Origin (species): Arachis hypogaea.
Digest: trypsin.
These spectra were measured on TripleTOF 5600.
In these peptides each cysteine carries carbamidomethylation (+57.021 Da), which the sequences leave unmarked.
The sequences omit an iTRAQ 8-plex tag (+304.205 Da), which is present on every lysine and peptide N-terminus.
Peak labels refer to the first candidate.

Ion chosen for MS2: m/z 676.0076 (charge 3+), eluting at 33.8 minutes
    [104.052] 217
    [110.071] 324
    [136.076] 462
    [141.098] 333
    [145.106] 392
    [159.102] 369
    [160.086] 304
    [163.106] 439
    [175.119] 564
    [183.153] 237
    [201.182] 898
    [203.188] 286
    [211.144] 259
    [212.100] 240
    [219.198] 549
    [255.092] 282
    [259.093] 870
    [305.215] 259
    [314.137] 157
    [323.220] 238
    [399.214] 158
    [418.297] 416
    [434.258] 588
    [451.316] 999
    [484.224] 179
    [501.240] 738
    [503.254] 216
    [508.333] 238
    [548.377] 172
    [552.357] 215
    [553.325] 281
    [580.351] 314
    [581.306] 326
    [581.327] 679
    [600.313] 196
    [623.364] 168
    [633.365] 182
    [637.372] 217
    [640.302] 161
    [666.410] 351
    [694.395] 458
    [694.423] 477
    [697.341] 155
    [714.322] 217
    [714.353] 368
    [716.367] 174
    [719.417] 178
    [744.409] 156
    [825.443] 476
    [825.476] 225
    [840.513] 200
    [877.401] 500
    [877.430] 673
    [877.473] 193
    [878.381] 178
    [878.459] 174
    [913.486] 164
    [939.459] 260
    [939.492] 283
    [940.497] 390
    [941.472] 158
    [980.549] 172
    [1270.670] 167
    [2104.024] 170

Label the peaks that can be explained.
175.119 → y1 +R
501.240 → y4 +PND
600.313 → y5 +V
714.353 → y6 +N
877.430 → y7 +Y
434.258 → b1 +E
581.327 → b2 +F
694.395 → b3 +I
825.443 → b4 +M
939.492 → b5 +N
484.224 → y4-NH3
553.325 → a2
666.410 → a3
104.052 → Imm-M
136.076 → Imm-Y
305.215 → tag ion

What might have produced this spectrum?
EFIMNPIYNVPNDR
Match probability: 99%
Lower-ranked matches: none